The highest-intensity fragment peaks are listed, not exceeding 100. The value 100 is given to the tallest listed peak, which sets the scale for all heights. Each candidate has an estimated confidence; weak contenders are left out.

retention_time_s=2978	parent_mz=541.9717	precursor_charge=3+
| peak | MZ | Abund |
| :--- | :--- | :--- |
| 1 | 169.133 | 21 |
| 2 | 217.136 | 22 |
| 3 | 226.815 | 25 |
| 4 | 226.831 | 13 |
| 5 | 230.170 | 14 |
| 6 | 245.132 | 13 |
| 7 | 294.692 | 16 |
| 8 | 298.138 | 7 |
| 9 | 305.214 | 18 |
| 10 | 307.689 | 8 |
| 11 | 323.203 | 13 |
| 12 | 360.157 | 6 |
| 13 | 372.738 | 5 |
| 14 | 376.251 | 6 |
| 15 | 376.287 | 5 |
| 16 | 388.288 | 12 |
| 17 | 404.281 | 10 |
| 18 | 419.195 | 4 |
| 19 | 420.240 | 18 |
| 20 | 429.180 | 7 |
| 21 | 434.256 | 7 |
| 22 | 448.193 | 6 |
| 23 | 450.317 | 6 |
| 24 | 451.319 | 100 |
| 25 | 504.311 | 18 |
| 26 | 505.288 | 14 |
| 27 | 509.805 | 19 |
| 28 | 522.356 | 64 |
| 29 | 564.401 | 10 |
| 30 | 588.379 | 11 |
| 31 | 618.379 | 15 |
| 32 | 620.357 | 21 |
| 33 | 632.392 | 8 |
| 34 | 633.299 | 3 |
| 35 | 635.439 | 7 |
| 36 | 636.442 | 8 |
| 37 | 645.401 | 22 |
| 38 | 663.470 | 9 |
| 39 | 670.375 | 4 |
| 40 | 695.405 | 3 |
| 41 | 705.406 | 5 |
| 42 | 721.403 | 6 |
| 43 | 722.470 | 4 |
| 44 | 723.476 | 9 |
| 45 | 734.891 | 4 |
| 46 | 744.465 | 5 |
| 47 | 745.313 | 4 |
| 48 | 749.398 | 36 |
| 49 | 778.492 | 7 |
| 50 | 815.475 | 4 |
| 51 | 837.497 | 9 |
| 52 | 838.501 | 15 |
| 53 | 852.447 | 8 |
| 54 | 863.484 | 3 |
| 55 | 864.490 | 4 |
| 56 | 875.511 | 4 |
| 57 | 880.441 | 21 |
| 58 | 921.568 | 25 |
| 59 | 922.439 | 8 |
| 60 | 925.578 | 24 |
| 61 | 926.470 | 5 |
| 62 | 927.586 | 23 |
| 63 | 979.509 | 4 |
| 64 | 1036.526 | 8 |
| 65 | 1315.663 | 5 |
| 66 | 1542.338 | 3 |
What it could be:
  [TMTpro]-VTDEMVGHK[TMTpro] (0.99)
Chemical formula: C58[13C]14H120N14[15N]4O21S | Theoretical neutral mass: 1622.8947 Da | Bond coverage: 7 of 8 | Neutral mass: 1622.893 Da
Ion assignments: 451.319 is y1; 588.379 is y2; 294.692 is y2(2+); 645.401 is y3; 323.203 is y3(2+); 744.465 is y4; 372.738 is y4(2+); 875.511 is y5; 404.281 is b1; 620.357 is b3; 749.398 is b4; 880.441 is b5; 979.509 is b6; 1036.526 is b7; 376.287 is a1; 721.403 is a4; 852.447 is a5; 360.157 is internal EMV; 305.214 is tag ion

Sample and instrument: The proteins were cleaved with trypsin. Spectra were acquired on Orbitrap Fusion Lumos.